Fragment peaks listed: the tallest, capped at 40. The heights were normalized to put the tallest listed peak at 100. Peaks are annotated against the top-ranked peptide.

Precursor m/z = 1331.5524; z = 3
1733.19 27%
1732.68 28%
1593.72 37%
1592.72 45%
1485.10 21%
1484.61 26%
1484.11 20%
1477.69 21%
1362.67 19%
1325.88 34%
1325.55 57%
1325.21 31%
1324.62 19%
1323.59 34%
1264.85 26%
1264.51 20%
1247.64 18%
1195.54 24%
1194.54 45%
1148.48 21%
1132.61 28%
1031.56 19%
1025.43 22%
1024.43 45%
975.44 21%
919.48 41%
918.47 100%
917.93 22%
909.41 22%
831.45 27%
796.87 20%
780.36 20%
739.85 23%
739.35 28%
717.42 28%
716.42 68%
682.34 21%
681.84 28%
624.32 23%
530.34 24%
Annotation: no assignments
Proposed peptides: unknown
Neutral mass: 3991.635 Da

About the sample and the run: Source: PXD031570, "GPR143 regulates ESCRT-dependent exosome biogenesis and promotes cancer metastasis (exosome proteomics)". Species: Homo sapiens. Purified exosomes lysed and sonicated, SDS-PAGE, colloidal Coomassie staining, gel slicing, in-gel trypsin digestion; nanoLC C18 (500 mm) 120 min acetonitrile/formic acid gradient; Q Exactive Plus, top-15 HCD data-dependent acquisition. Experimental condition: strain: MCF7; material: exosomes. Fragment m/z values are accurate only to about 0.5.